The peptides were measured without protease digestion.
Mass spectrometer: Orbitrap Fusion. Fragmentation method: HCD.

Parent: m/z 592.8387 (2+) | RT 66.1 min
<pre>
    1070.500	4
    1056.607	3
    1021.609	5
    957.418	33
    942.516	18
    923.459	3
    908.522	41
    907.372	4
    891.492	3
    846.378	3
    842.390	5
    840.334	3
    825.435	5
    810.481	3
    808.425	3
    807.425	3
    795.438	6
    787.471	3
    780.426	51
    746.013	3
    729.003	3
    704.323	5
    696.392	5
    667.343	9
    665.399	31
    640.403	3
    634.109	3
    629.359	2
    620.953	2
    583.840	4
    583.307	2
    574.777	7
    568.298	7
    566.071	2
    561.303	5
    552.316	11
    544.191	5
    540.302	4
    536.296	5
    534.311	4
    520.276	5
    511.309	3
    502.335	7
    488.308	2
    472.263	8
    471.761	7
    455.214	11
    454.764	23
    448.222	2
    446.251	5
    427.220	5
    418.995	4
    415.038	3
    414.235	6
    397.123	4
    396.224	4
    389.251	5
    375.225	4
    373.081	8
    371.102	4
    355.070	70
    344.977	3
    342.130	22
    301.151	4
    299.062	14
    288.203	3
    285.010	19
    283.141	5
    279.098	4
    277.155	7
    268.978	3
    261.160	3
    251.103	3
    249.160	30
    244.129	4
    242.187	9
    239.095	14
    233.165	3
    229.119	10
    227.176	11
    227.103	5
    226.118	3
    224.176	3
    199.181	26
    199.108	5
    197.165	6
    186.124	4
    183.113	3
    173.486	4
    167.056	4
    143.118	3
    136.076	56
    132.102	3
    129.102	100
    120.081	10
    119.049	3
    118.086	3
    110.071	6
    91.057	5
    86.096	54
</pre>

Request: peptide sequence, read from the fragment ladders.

The precursor's neutral mass is 1183.663 Da, given m/z 592.8387 and charge 2+.

y ladder, starting at 19.018 for water plus a proton, read from the C-terminus:
y1 132.102: +113.084 = L/I
y2 288.203: +156.101 = R
y3 389.251: +101.048 = T
y4 502.335: +113.084 = L/I
y5 665.399: +163.064 = Y
y6 780.426: +115.027 = D
y7 908.522: +128.096 = K
y8 1021.609: +113.087 = L/I
From the final y ion to the full peptide (MH+): 163.06 = Y

b ladder (N-terminus first), start = proton (1.007):
b2 277.155: +276.148 = perhaps L/I + Y (order unknown)
b4 520.276: +243.121 = perhaps D + K, or R + S (order unknown)

YLKDYLTRL is the matched peptide, and its calculated mass is 1183.660 Da. The ladders do not distinguish L from I.

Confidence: near certain, 99%
Peak assignments: 86.096 is L/I immonium | 132.102 is y1 | 136.076 is Y immonium | 249.160 is a2 | 277.155 is b2 | 288.203 is y2 | 389.251 is y3 | 446.251 is y7-NH3²⁺ | 454.764 is y7²⁺ | 502.335 is y4 | 511.309 is y8²⁺ | 520.276 is b4 | 665.399 is y5 | 780.426 is y6 | 891.492 is y7-NH3 | 908.522 is y7 | 1021.609 is y8
Looks chimeric with: KIPEDILKEV, charge 2, m/z 592.35; its peaks: 118.086 is y1 | 242.187 is b2 | 375.225 is y3 | 488.308 is y4 | 583.307 is b5 | 696.392 is b6 | 942.516 is y8